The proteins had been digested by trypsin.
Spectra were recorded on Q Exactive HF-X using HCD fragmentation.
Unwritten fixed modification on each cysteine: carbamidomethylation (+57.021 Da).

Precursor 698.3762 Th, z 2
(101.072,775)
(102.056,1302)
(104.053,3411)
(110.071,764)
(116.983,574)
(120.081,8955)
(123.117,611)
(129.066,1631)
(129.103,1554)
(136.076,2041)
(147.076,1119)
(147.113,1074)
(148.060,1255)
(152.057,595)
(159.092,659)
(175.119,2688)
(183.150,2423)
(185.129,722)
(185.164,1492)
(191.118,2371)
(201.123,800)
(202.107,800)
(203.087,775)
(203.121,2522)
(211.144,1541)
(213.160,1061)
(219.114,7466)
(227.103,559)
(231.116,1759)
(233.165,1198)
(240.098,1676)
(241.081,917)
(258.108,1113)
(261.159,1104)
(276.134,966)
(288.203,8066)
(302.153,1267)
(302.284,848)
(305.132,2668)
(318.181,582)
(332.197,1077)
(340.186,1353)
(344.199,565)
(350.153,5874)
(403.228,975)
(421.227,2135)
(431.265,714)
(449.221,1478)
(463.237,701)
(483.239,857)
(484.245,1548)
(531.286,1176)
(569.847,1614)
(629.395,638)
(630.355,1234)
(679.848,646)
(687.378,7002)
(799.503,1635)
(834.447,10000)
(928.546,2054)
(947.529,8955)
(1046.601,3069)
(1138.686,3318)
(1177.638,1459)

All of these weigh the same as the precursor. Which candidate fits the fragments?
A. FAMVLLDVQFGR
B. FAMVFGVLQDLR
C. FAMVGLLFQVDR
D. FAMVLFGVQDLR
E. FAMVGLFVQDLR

FAMVLFGVQDLR, option D.

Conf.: confident, 99%
Annotated peaks: 101.072 is immonium Q, 104.053 is immonium M, 120.081 is immonium F, 175.119 is y1, 185.164 is int VL-CO, 191.118 is a2, 203.087 is int AM, 203.121 is int MV-CO, 213.160 is int VL, 219.114 is b2, 231.116 is int MV, 233.165 is int LF-CO, 261.159 is int LF, 288.203 is y2, 302.153 is int AMV, 318.181 is int LFG, 344.199 is int MVL, 350.153 is b3, 403.228 is y3, 421.227 is a4, 449.221 is b4, 531.286 is y4, 630.355 is y5, 687.378 is y6, 834.447 is y7, 947.529 is y8, 1046.601 is y9, 1177.638 is y10